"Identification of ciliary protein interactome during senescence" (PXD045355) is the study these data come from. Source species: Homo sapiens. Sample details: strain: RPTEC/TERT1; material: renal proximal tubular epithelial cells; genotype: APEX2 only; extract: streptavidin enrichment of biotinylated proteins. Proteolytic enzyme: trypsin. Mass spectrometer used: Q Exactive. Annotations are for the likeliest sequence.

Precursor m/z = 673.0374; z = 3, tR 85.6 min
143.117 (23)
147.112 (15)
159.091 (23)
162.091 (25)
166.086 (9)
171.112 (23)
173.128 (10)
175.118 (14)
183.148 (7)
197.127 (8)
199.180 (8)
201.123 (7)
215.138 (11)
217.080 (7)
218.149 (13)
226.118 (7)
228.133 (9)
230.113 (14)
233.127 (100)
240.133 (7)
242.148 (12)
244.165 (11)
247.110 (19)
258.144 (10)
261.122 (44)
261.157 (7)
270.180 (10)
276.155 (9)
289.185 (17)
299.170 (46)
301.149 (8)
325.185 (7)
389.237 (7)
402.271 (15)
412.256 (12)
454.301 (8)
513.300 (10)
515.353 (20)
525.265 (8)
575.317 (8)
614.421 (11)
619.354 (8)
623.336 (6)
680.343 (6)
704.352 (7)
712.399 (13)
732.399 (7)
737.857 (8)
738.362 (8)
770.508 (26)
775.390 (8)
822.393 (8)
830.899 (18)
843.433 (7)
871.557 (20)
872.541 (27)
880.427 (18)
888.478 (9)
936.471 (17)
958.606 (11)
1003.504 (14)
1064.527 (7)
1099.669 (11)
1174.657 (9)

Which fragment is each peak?
143.117 (a2+), 147.112 (y1+), 171.112 (b2+), 201.123 (y2-NH3+), 218.149 (y2+), 240.133 (internal-TVG-H2O), 258.144 (internal-TVG), 270.180 (internal-GVL), 289.185 (y3+), 299.170 (b3+), 301.149 (internal-TQA), 402.271 (y4+), 412.256 (b4+), 513.300 (b5+), 515.353 (y5+), 614.421 (y6+), 712.399 (b7+), 770.508 (y8+), 843.433 (b8+), 871.557 (y9+), 1174.657 (y12+)

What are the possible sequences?
AVQLTQAMDTSTVGVLLAAK
Match confidence: 0.99

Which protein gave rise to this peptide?
Protein transport protein Sec31A (SEC31A, O94979), residues 730 to 749.

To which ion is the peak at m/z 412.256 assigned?
m/z 412.256 corresponds to b4+, i.e. the first 4 residues (AVQL), charge 1+.